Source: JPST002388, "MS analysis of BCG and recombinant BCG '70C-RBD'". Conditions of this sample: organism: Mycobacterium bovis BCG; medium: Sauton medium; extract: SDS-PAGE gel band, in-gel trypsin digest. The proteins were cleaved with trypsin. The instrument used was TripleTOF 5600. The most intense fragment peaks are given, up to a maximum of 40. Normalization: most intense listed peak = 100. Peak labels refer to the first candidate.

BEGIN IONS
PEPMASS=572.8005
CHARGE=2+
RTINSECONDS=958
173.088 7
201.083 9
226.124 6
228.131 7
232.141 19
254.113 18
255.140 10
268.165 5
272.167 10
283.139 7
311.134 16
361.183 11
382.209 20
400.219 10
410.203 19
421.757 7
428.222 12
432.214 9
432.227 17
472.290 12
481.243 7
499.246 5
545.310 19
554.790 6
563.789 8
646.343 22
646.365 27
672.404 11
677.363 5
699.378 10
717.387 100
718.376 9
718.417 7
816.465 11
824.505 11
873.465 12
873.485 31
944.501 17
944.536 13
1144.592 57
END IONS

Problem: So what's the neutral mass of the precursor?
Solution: The expression (m/z − 1.00728) × 2 evaluates to 1143.586 Da.

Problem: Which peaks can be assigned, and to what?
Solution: 232.141 = y2 +GR, 361.183 = y3 +E, 432.227 = y4 +A, 545.310 = y5 +L, 646.343 = y6 +T, 717.387 = y7 +A, 816.465 = y8 +V, 873.485 = y9 +G, 944.501 = y10 +A, 428.222 = b5, 499.246 = b6 +A, 699.378 = y7-H2O, 400.219 = y8-NH3 2+, 254.113 = b3-H2O, 311.134 = b4-H2O, 410.203 = b5-H2O, 481.243 = b6-H2O, 563.789 = parent-H2O 2+, 1144.592 = parent

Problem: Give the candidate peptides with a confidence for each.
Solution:
#1 EAAGVATLAEGR [0.99]

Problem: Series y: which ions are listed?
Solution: y2, y3, y4, y5, y6, y7, y8, y9 and y10.

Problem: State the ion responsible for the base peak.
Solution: mz=717.387; ion=y7; description=the last 7 residues (ATLAEGR), charge 1+

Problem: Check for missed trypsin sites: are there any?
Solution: None were missed.